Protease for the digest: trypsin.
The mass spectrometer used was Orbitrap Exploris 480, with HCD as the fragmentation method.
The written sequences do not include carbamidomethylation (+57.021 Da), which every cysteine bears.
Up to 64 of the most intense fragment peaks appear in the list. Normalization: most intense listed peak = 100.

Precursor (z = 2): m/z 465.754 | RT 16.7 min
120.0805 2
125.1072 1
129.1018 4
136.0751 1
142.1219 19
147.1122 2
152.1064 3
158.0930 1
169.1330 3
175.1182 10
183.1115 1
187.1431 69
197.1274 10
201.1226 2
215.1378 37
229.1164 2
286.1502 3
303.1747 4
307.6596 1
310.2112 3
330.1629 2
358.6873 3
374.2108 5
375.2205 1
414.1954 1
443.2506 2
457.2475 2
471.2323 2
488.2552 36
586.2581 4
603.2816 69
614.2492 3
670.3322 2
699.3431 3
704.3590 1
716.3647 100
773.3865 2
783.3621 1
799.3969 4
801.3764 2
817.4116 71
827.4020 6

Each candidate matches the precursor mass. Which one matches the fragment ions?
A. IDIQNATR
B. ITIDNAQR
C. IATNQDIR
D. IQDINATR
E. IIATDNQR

Answer: B, ITIDNAQR. Compare the matched b and y ions: 3 for A, 10 for B, 2 for C, 2 for D and 3 for E.

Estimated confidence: 99%
Interpreted peaks: 175.1182: y1 | 303.1747: y2 | 374.2108: y3 | 488.2552: y4 | 603.2816: y5 | 716.3647: y6 | 358.6873: y6++ | 817.4116: y7 | 215.1378: b2 | 443.2506: b4 | 158.0930: y1-NH3 | 286.1502: y2-NH3 | 471.2323: y4-NH3 | 586.2581: y5-NH3 | 699.3431: y6-NH3 | 799.3969: y7-H2O | 197.1274: b2-H2O | 310.2112: b3-H2O | 187.1431: a2 | 201.1226: internal ID-CO | 229.1164: internal ID | 330.1629: internal TID | 414.1954: internal IDNA